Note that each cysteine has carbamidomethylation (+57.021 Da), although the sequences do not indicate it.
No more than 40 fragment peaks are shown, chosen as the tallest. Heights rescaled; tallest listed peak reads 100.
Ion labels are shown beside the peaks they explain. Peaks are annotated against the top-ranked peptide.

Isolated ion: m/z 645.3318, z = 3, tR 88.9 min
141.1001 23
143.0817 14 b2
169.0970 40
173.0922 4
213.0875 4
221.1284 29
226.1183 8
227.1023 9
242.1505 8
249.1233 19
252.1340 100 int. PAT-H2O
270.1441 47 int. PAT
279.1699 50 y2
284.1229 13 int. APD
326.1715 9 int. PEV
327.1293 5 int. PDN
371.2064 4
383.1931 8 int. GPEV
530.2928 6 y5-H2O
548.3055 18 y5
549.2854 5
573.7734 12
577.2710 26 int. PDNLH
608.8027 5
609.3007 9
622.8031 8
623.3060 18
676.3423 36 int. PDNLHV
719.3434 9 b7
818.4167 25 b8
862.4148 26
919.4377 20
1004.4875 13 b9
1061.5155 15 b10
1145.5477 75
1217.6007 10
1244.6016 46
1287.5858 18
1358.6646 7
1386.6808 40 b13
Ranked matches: {"AAPDNLHVWGPEVPATFL": "very likely"}
Modifications: none
Chemical formula: C91H132N22O25
Calculated monoisotopic mass: 1932.9734 Da
Precursor mass error: +0.1 ppm
Share of listed intensity explained: 51%
Cleavages seen: 7 of 17
Protein match: VOC domain-containing protein (SMACR_03010, A0A8S8ZFN0)
Residues: 309-326
Observed mass: 1932.974 Da
Peptide ends: one end was not made by the enzyme
Order taken from the database: P3-H7, P11-V13, P14-T16, F17-L18

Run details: The analysed material came from Sordaria macrospora. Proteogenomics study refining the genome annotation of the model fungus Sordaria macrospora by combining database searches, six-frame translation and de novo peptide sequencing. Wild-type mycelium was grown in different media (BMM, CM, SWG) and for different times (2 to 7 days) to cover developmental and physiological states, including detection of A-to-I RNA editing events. Recorded for this sample: strain: R19027 (wild type); genotype: wild type; genome: PRJNA391581; material: mycelium; time: 7 days; medium: BMM liquid medium; method: trypsin digestion, pH 8. Protein cleavage by trypsin.